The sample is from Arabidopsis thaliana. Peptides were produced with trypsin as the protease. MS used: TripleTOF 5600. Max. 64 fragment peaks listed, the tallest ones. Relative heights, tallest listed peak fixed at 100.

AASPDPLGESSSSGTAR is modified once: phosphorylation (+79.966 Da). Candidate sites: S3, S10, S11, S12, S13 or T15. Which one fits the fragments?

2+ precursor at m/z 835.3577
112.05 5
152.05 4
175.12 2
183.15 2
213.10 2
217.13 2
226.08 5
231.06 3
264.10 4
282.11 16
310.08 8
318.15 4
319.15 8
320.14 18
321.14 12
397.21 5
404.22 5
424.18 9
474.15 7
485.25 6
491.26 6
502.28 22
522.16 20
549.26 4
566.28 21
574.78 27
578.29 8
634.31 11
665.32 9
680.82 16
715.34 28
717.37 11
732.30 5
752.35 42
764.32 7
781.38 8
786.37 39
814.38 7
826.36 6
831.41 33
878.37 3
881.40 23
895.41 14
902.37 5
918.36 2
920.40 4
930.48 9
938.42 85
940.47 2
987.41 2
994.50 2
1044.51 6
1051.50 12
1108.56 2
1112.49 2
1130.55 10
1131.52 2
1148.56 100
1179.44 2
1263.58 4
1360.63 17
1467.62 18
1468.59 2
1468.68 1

S3 is the site: AAS(+79.97)PDPLGESSSSGTAR. Localization to S3 is in line with y(8) at 752.35, y(10) at 938.42 and y(12) at 1148.56; localization to S10 is not. Evidence: y(8) at 752.35, y(10) at 938.42 and y(12) at 1148.56. Fits S3. Does not fit S11. Putting the modification on S3 matches y(8) at 752.35, y(10) at 938.42 and y(12) at 1148.56; putting it on S12 does not.

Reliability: 99%
Annotation: 175.12: y(1) | 310.08: b(3) | 397.21: int. PLGE | 404.22: y(4) | 424.18: b(5)-98 | 491.26: y(5) | 522.16: b(5) | 574.78: y(12)^2 | 578.29: y(6) | 634.31: b(7)-98 | 665.32: y(7) | 680.82: y(14)^2 | 715.34: y(15)-98^2 | 732.30: b(7) | 752.35: y(8) | 764.32: y(15)^2 | 786.37: p-98^2 | 826.36: p-18^2 | 881.40: y(9) | 918.36: b(9) | 920.40: y(10)-18 | 938.42: y(10) | 1051.50: y(11) | 1130.55: y(12)-18 | 1131.52: y(12)-17 | 1148.56: y(12) | 1179.44: b(12) | 1263.58: y(13) | 1360.63: y(14)